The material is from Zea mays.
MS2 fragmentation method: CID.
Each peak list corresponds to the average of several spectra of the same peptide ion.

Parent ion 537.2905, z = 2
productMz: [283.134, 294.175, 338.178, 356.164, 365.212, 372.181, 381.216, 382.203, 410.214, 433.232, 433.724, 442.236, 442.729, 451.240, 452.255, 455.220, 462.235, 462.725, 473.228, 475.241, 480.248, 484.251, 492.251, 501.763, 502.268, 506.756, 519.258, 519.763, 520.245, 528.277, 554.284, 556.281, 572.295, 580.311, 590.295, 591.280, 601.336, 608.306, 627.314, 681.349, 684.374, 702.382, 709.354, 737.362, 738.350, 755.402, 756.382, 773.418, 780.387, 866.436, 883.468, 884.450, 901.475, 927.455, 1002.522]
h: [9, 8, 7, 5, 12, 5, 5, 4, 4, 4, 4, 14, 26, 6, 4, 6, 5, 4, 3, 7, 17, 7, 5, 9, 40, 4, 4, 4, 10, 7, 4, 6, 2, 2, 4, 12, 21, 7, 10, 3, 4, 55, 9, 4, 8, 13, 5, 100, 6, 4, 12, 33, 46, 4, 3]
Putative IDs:
1. ATQATVHAFK (confidence 99%)
Molecular formula: C48H76N14O14; Explained intensity: 76%; Backbone bonds with an ion: 9 of 9; Order taken from the database: none
Fragment matches:
294.175: y2
365.212: y3
502.268: y4
601.336: y5
702.382: y6
773.418: y7
901.475: y8
451.240: y8^2+
1002.522: y9
501.763: y9^2+
372.181: b4
473.228: b5
572.295: b6
709.354: b7
780.387: b8
927.455: b9
684.374: y6-H2O
755.402: y7-H2O
883.468: y8-H2O
884.450: y8-NH3
442.236: y8-H2O^2+
442.729: y8-NH3^2+
283.134: b3-H2O
455.220: b5-H2O
554.284: b6-H2O
681.349: a7
528.277: precursor-H2O^2+
338.178: int. TVH
356.164: int. HAF